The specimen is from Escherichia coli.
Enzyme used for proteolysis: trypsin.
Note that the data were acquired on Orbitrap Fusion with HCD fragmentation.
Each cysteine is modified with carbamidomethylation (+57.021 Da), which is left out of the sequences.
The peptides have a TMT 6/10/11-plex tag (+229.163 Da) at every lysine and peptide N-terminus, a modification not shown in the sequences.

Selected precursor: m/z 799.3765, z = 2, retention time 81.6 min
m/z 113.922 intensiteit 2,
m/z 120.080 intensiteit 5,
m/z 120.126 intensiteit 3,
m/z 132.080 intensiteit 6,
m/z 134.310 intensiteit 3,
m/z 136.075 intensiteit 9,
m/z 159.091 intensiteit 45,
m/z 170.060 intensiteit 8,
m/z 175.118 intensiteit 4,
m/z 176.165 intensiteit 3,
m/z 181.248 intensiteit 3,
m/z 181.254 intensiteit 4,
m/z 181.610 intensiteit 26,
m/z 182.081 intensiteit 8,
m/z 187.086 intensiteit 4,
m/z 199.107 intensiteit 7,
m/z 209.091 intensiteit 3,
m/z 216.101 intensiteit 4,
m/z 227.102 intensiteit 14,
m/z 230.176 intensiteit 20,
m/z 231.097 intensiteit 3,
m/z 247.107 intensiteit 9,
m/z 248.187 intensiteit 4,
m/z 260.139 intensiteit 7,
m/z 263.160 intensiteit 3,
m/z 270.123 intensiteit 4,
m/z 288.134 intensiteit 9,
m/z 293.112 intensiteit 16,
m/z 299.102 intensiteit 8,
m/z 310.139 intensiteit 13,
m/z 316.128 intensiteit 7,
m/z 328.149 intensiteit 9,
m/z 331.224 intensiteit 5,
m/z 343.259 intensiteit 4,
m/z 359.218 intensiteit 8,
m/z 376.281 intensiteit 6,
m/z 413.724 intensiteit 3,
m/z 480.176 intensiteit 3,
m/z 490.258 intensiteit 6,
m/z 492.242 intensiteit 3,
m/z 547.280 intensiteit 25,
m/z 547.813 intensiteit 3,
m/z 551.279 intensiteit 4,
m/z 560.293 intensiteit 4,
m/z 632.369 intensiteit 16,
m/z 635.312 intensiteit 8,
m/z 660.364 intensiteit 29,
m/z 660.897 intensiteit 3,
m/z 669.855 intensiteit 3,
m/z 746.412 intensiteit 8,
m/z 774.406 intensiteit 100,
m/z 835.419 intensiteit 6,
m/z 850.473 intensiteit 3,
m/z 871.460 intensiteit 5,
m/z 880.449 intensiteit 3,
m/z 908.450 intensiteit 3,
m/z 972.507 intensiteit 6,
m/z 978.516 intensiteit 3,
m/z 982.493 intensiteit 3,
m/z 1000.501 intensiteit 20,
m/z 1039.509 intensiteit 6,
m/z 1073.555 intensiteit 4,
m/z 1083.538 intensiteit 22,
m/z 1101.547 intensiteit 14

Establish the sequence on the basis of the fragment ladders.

For the precursor at m/z 799.3765 in charge state 2+, the neutral mass is 1596.738 Da.

The b ions, taken from the N-terminus, build up from a proton (1.007):
b1 359.218: +358.211 = E with the terminal +229.16
b2 490.258: +131.040 = M
b3 547.280: +57.022 = G
b4 660.364: +113.084 = L/I
b5 774.406: +114.042 = N
b6 871.460: +97.054 = P
b7 1000.501: +129.041 = E
b8 1101.547: +101.046 = T
Spacing between the final b ion and MH+ minus water: 478.19 = a gap, not read here

These singly charged ions give only part of the sequence: EMGLNPET<478.19>. Mass does not tell L from I, so L stands for either.

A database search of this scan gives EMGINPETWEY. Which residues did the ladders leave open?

WEY accounts for the 478.19 gap (calc. 478.185).
Whole peptide: calculated 1596.733 Da, measured 1596.738.

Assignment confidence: very high
Labelled peaks:
y1 +Y	182.081
b1 +E	359.218
b2 +M	490.258
b3 +G	547.280
b4 +I	660.364
b5 +N	774.406
b6 +P	871.460
b7 +E	1000.501
b8 +T	1101.547
y2-H2O	293.112
b7-H2O	982.493
b8-H2O	1083.538
a1	331.224
a4	632.369
a5	746.412
a7	972.507
a8	1073.555
int PE-CO	199.107
int PE	227.102
int ET	231.097
int TW-CO	260.139
int TW	288.134
int WE	316.128
int PET	328.149
imm Y	136.075
imm W	159.091